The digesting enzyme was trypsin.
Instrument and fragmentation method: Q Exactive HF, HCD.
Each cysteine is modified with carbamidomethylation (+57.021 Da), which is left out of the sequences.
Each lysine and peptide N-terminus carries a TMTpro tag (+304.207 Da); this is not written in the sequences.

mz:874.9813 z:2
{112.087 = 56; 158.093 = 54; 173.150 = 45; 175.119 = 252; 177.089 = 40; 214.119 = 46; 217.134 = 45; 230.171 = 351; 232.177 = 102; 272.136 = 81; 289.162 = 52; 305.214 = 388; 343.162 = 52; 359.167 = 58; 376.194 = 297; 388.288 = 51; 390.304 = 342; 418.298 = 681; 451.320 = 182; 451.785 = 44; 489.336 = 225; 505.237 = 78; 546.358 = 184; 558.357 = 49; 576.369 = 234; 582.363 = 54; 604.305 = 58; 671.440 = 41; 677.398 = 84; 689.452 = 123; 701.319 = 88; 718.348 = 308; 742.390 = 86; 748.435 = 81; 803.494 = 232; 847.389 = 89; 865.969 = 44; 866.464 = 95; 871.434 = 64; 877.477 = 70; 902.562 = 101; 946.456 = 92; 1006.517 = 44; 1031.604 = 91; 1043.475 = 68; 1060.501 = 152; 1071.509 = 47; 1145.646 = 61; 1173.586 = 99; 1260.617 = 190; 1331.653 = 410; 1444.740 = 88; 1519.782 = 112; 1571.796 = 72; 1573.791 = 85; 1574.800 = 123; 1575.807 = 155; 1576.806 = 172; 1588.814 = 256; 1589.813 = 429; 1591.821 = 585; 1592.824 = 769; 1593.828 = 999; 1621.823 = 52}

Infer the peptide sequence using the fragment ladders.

The precursor ion at m/z 874.9813 carries charge 2+, so its neutral mass is 1747.948 Da.

Beginning at water plus a proton (19.018), read the y ions from the C-terminus:
y1 175.119: +156.101 = R
y2 289.162: +114.043 = N
y3 376.194: +87.032 = S
y4 505.237: +129.043 = E
y5 604.305: +99.068 = V
y6 718.348: +114.043 = N
y7 847.389: +129.041 = E
y8 946.456: +99.067 = V
y9 1060.501: +114.045 = N
y10 1173.586: +113.085 = L/I
y11 1260.617: +87.031 = S
y12 1331.653: +71.036 = A
Going from the last y ion to the whole peptide (MH+): 417.30 = L/I with the terminal +304.21

Starting from a proton (1.007), the b series reads from the N-terminus:
b1 418.298: +417.291 = L/I with the terminal +304.21
b2 489.336: +71.038 = A
b3 576.369: +87.033 = S
b4 689.452: +113.083 = L/I
b5 803.494: +114.042 = N
b6 902.562: +99.068 = V
b7 1031.604: +129.042 = E
b8 1145.646: +114.042 = N

Result: LASINVENVESNR, 1747.939 Da (calculated). Telling L from I takes more than these masses.

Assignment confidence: 0.99
Ion assignments: 418.298 b1+; 1331.653 y12+; 305.214 tag ion; 390.304 a1+; 718.348 y6+; 376.194 y3+; 175.119 y1+; 576.369 b3+; 803.494 b5+; 489.336 b2+; 1260.617 y11+; 1060.501 y9+; 689.452 b4+; 902.562 b6+; 1173.586 y10+; 866.464 parent-NH3++; 946.456 y8+; 1031.604 b7+; 847.389 y7+; 701.319 y6-NH3+; 272.136 y2-NH3+; 505.237 y4+; 1043.475 y9-NH3+; 1145.646 b8+; 604.305 y5+; 359.167 y3-NH3+; 112.087 immonium R-NH3; 158.093 y1-NH3+; 289.162 y2+; 343.162 NVE internal; 558.357 b3-H2O+; 214.119 NV internal; 865.969 parent-H2O++; 671.440 b4-H2O+